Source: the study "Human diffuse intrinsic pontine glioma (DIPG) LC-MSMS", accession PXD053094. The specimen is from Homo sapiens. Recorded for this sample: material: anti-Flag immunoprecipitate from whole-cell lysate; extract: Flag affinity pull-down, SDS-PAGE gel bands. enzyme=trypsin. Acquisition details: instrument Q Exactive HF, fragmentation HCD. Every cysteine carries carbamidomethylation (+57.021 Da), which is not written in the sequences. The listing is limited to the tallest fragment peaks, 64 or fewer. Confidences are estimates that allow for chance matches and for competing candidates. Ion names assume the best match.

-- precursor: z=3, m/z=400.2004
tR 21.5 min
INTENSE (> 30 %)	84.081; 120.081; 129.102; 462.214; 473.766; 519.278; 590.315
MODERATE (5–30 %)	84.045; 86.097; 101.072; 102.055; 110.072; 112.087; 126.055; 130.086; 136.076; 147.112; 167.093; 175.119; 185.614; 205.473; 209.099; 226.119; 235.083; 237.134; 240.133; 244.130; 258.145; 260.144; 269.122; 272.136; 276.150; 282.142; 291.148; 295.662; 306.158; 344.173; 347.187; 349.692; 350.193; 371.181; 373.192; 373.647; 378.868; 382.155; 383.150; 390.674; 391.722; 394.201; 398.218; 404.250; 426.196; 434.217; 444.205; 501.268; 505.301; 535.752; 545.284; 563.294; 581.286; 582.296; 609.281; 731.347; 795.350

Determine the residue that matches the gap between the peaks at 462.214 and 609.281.
The gap equals 147.067 and corresponds to phenylalanine (F), which has a residue mass of 147.068.

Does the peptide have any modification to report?
Yes: oxidation on M1.

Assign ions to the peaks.
147.112 = y1+, 404.250 = y3+, 519.278 = y4+, 260.144 = y4++, 590.315 = y5+, 295.662 = y5++, 462.214 = b4+, 609.281 = b5+, 795.350 = b7+, 129.102 = y1-H2O+, 130.086 = y1-NH3+, 258.145 = y2-H2O+, 501.268 = y4-H2O+, 398.218 = b4-CH4SO+, 444.205 = b4-H2O+, 545.284 = b5-CH4SO+, 731.347 = b7-CH4SO+, 434.217 = a4+, 581.286 = a5+, 378.868 = precursor-CH4SO+++, 394.201 = precursor-H2O+++, 244.130 = DK internal, 84.045 = E-H2O immonium, 84.081 = K-NH3 immonium, 102.055 = E immonium, 112.087 = R-NH3 immonium, 120.081 = F immonium

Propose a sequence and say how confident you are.
M[+15.9949]RGTFADKEK
Estimated confidence: 99%

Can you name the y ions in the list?
y1, y3, y4 and y5.

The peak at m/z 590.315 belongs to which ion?
m/z 590.315 is due to y5+, that is, the last 5 residues (ADKEK), charge 1+.

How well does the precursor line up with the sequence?
The mass error is -1.5 ppm, as the calculated m/z is 400.2010.

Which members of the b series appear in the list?
b4, b5 and b7.